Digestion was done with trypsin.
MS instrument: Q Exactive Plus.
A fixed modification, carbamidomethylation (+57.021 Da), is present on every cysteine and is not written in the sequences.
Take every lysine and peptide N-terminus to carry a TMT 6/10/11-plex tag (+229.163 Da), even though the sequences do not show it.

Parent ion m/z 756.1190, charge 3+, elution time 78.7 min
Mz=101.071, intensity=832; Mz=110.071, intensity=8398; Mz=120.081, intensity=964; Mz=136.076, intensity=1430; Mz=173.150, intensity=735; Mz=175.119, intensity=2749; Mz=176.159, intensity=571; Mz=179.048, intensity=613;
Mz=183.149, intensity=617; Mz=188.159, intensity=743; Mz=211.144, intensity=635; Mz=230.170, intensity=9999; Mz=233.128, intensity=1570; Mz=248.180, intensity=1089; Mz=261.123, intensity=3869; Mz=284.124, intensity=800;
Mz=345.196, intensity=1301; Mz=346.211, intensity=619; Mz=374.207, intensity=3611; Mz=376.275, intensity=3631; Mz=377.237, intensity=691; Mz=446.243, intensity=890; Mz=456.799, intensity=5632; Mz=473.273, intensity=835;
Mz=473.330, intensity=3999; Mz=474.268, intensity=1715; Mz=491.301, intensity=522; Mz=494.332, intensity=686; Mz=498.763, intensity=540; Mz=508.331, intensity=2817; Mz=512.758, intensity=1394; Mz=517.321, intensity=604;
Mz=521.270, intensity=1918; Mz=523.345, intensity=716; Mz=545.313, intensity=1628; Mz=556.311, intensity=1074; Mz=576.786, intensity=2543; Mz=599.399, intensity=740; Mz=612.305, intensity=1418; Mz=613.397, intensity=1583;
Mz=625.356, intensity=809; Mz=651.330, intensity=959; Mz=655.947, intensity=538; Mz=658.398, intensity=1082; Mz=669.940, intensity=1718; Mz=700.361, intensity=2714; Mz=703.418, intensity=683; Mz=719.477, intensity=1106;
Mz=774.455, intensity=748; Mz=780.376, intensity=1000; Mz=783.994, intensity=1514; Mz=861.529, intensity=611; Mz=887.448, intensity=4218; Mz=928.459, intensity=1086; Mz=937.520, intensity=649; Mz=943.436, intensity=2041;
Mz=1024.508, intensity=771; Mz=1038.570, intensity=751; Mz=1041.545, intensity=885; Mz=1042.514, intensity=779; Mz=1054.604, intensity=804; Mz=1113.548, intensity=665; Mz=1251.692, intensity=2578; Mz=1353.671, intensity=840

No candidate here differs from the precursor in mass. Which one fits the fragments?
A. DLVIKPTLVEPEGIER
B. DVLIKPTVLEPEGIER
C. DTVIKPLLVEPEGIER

C = DTVIKPLLVEPEGIER.

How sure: very strong, 99%
Peak assignments:
175.12 → y(1)
230.17 → tag ion
284.12 → internal PEG
345.20 → b(1)
446.24 → b(2)
474.27 → y(4)
508.33 → b(5)^2
517.32 → a(3)
545.31 → b(3)
613.40 → b(7)^2
658.40 → b(4)
669.94 → b(8)^2
700.36 → y(6)
719.48 → b(9)^2
783.99 → b(10)^2
861.53 → y(13)^2
1041.55 → y(9)
1251.69 → y(11)
Probable co-eluting peptide: FFTFDHQAVYECDK/3 at m/z 755.71, with y(1) 376.28, y(2) 491.30, b(3) 625.36, y(3) 651.33, y(4) 780.38, b(5) 887.45, y(5) 943.44, b(6) 1024.51, y(7) 1113.55